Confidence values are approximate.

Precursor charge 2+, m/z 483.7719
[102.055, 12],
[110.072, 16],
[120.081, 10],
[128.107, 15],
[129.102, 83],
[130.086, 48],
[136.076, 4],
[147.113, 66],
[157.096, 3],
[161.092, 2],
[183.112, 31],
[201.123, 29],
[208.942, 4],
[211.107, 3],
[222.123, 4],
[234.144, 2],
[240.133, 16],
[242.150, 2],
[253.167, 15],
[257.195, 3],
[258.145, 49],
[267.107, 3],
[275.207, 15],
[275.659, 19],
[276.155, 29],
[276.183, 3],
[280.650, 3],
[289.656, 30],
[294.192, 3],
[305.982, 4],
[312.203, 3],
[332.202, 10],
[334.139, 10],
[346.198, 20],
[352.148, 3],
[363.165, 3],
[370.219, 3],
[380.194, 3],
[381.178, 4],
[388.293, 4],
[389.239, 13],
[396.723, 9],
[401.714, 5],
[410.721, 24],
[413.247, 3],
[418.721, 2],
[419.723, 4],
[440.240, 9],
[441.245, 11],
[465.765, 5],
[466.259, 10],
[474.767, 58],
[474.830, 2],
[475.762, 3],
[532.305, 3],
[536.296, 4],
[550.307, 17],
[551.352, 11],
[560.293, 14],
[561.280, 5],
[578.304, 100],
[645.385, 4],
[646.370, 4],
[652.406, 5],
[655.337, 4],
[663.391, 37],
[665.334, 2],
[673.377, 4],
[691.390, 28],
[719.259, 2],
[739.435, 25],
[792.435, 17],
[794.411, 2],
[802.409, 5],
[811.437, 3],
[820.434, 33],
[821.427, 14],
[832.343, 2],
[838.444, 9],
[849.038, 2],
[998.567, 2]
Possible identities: {"(+42.01)-IREHLEK": "80%", "other": "20%"}
Observed mass: 965.529 Da
Marked peaks:
immonium E: 102.055
immonium H: 110.072
a1: 128.107
y1-H2O: 129.102
y1-NH3: 130.086
y1: 147.113
y2-H2O: 258.145
int EH: 267.107
y2: 276.155
b4-H2O^2+: 280.650
b4^2+: 289.656
b2-H2O: 294.192
b2: 312.203
b5^2+: 346.198
int EHL: 380.194
y3: 389.239
b6-H2O^2+: 401.714
b6^2+: 410.721
a3: 413.247
b3: 441.245
p-H2O^2+: 474.767
int REHL: 536.296
a4: 550.307
b4-H2O: 560.293
b4-NH3: 561.280
b4: 578.304
y5: 655.337
a5: 663.391
b5-H2O: 673.377
b5: 691.390
a6: 792.435
y6-NH3: 794.411
y6: 811.437
b6: 820.434

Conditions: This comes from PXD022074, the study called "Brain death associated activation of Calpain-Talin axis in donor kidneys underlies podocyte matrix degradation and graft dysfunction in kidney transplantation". The sample originates from Homo sapiens. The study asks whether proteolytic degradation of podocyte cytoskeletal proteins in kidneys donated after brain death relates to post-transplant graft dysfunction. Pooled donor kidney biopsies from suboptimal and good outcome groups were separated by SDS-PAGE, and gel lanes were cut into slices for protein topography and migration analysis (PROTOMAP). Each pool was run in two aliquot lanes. The sample: run type: fraction series; material: kidney cortex biopsy, pooled; fraction: gel slice 14. Protease used: trypsin. The experiment used Q Exactive HF as its mass spectrometer.